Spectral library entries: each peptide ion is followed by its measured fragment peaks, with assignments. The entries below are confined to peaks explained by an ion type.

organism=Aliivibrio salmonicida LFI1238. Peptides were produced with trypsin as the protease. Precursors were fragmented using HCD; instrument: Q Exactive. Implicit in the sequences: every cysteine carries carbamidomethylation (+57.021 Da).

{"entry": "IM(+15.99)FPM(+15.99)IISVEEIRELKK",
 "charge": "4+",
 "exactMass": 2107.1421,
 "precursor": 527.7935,
 "mz_array": [615.856, 159.113, 652.283, 147.113, 245.095, 408.195, 765.367, 505.248, 1044.604, 672.398, 261.127, 187.108, 358.179, 173.128, 522.806, 201.123, 242.186, 572.340, 275.208, 701.368, 786.519, 606.851, 1230.705, 915.563, 588.285, 737.372, 392.163, 197.128, 477.252, 316.150, 259.092],
 "intensity_array": [1.000, 0.591, 0.516, 0.312, 0.307, 0.303, 0.295, 0.259, 0.251, 0.230, 0.224, 0.222, 0.172, 0.160, 0.148, 0.133, 0.132, 0.131, 0.112, 0.102, 0.093, 0.093, 0.090, 0.088, 0.084, 0.084, 0.084, 0.067, 0.063, 0.058, 0.054],
 "ion": ["y(10)^2+", "internal SV-28", "b(5)", "y(1)", "internal PM(+15.99)", "b(3)", "b(6)", "b(4)", "y(8)", "y(11)^2+", "b(2)", "internal SV", "internal PM(+15.99)I", "internal IS-28", "y(8)^2+", "internal IS", "internal LK", "y(9)^2+", "y(2)", "b(6)-64", "y(6)", "y(10)-18^2+", "y(10)", "y(7)", "b(5)-64", "a(6)", "internal M(+15.99)FP", "b(2)-64", "a(4)", "internal SVE", "internal EE"]}
Match probability: 0.99